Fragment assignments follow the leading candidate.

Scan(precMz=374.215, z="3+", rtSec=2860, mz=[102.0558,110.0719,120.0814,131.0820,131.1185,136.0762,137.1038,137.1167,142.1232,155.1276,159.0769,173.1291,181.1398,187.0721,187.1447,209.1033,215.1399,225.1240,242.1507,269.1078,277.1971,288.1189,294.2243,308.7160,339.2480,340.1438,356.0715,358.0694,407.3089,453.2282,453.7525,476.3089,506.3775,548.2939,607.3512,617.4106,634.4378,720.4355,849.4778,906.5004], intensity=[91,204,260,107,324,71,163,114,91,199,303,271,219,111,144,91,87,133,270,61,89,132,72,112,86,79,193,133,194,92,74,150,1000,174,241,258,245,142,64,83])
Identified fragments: y1 +K(+8) 155.1276, y3 +AL 339.2480, y4 +H 476.3089, y5 +M 607.3512, y6 +I 720.4355, y7 +E 849.4778, y8 +G 906.5004, y8++ 453.7525, b2 +IT 215.1399, y1-H2O 137.1167, a2 187.1447, internal TGE 288.1189, internal MHA 340.1438, internal IMHA 453.2282, imm(E) 102.0558, imm(H) 110.0719
Likeliest peptide: ITGEIMHALK(+8)
Conf.: firm
Monoisotopic mass: 1119.6202 Da
Share of listed intensity explained: 29%
Backbone bonds with an ion: 7 of 9
Protein's organism: Homo sapiens
Observed mass: 1119.623 Da
Residues the ladder does not order: I1-T2, A8-L9

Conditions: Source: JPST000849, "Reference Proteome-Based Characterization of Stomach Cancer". Sample from Homo sapiens. Sample details: strain: SNU-16; material: cells; health: stomach cancer; fraction: fraction 6. For digestion, trypsin was used. Instrument used: Q Exactive. Fragmentation used: HCD.